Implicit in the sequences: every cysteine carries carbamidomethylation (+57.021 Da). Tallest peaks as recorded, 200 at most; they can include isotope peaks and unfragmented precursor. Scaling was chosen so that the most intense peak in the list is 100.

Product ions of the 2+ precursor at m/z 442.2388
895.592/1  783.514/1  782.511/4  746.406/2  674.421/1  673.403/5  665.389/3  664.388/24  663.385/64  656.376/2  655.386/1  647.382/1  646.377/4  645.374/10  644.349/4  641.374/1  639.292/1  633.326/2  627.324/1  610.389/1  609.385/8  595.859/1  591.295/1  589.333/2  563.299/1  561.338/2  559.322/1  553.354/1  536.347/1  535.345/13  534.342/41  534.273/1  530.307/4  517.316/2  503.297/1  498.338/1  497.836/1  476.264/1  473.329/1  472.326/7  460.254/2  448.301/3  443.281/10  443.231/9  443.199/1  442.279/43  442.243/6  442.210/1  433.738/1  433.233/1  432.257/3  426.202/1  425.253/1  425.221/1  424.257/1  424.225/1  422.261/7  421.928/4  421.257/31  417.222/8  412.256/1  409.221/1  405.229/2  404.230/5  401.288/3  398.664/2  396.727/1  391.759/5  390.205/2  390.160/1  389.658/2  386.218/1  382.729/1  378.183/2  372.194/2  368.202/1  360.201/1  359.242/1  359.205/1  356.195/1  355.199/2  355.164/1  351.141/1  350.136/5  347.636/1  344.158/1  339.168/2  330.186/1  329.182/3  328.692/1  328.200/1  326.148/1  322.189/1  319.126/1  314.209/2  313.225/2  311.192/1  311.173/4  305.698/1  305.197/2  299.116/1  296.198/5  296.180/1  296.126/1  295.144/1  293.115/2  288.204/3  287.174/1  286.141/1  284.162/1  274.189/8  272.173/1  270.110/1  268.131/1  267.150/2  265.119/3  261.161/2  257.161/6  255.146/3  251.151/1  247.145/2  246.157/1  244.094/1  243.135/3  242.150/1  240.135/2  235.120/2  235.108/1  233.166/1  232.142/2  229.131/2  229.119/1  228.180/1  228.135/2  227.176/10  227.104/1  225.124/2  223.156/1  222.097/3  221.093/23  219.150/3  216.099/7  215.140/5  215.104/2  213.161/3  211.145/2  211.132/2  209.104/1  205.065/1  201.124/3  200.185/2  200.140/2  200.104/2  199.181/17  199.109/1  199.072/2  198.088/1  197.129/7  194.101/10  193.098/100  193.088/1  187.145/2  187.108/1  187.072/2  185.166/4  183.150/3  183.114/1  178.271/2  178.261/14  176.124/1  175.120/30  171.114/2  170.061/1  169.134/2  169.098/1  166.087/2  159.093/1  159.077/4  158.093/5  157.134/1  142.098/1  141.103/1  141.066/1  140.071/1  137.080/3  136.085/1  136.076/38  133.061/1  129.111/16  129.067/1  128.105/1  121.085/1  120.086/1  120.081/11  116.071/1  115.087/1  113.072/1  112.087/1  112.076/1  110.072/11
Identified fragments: 175.120 [y1 +R], 274.189 [y2 +V], 421.257 [y3 +F], 534.342 [y4 +I], 663.385 [y5 +E], 221.093 [b2 +GY], 350.136 [b3 +E], 158.093 [y1-17], 257.161 [y2-17], 404.230 [y3-17], 517.316 [y4-17], 645.374 [y5-18], 193.098 [a2], 433.233 [p-18^2], 215.140 [internal EI-28], 219.150 [internal FV-28], 225.124 [internal EI-18], 233.166 [internal IF-28], 243.135 [internal EI], 247.145 [internal FV], 261.161 [internal IF], 265.119 [internal YE-28], 293.115 [internal YE], 372.194 [internal EIF-18], 390.205 [internal EIF], 112.087 [imm(R-17)], 120.081 [imm(F)], 136.076 [imm(Y)], 121.085 [imm(F) iso1], 137.080 [imm(Y) iso1], 176.124 [y1 iso1], 194.101 [a2 iso1], 222.097 [b2 iso1], 351.141 [b3 iso1], 422.261 [y3 iso1], 433.738 [p-18^2 iso1], 535.345 [y4 iso1], 536.347 [y4 iso2], 646.377 [y5-18 iso1], 647.382 [y5-18 iso2], 664.388 [y5 iso1], 665.389 [y5 iso2]
Top candidate: GYEIFVR
Confidence: probable, 95%
Runners-up: none in contention
Calculated mass: 882.4600 Da; Precursor mass error: +3.5 ppm; Bond coverage: 5 of 6; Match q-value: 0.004; Protein: Probable aminomethyltransferase protein (RHE_PE00415, Q2JZV1); Order not shown by the fragments: G1-Y2

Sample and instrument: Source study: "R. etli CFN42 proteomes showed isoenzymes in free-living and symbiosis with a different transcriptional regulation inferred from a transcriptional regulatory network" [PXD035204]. Sample source (organism): Rhizobium etli CFN 42. Conditions of this sample: strain: CFN42; material: bacteroids from root nodules; setting: symbiosis with Phaseolus vulgaris; time: 18 days post-inoculation. Digestion of the proteins employed trypsin. Mass spectrometer: LTQ. Fragmentation method: HCD.